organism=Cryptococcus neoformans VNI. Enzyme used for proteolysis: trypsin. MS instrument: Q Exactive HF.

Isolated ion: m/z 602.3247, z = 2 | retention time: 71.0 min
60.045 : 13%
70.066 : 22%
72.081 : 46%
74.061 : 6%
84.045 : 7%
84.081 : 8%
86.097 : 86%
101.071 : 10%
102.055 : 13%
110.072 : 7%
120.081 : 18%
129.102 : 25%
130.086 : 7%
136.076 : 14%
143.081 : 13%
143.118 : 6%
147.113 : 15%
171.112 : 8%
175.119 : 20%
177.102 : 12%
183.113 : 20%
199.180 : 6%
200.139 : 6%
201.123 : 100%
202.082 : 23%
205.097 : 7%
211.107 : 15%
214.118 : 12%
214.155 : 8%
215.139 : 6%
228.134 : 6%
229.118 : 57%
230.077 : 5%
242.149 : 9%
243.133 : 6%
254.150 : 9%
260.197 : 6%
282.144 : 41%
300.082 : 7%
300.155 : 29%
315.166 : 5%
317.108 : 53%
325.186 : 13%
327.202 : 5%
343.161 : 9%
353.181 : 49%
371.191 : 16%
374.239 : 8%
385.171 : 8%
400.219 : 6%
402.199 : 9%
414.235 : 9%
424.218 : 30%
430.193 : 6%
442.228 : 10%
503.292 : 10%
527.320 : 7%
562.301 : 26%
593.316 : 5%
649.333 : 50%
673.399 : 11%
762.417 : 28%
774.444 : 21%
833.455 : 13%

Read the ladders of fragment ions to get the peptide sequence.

Since the precursor at m/z 602.3247 has charge 2+, its neutral mass is 1202.635 Da.

y series, reading in from the C-terminus, initial value water plus a proton (19.018):
y1 147.113: +128.095 = K
y2 260.197: +113.084 = L/I
y3 374.239: +114.042 = N
y5 562.301: +188.062 = possibly G + M, or S + T
y6 649.333: +87.032 = S
y7 762.417: +113.084 = L/I
y8 833.455: +71.038 = A
The gap from the last y ion to the whole peptide (MH+) is 370.19, which corresponds to a gap, left open

Here is the b series, read from the N-terminus and starting from a proton (1.007):
b2 229.118: +228.111 = possibly D + L/I, or E + V, or M + P
b3 300.155: +71.037 = A
b4 371.191: +71.036 = A
b5 442.228: +71.037 = A

Combined: <gap 228.111>AAALS<gap 188.062>NLK. These steps give only the mass of each gap. I and L are not distinguished.

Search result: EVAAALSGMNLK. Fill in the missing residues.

EV accounts for the 228.111 gap (calc. 228.111).
GM accounts for the 188.062 gap (calc. 188.062).
Total: 1202.633 Da calculated, 1202.635 Da from the precursor.

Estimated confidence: almost certain
Peak identities: Imm-S 60.045 | Imm-V 72.081 | Imm-E-H2O 84.045 | Imm-K-NH3 84.081 | Imm-L/I 86.097 | a1+ 102.055 | y1-H2O+ 129.102 | y1-NH3+ 130.086 | int(AA) 143.081 | int(VA-CO) 143.118 | y1+ 147.113 | int(VA) 171.112 | int(NL-CO) 200.139 | a2+ 201.123 | b2-H2O+ 211.107 | int(AAA) 214.118 | int(NL) 228.134 | b2+ 229.118 | int(VAA) 242.149 | y2+ 260.197 | b3-H2O+ 282.144 | b3+ 300.155 | int(AAAL) 327.202 | b4-H2O+ 353.181 | b4+ 371.191 | y3+ 374.239 | a5+ 414.235 | b5-H2O+ 424.218 | b5+ 442.228 | y5+ 562.301 | parent-H2O++ 593.316 | y6+ 649.333 | y7+ 762.417 | y8+ 833.455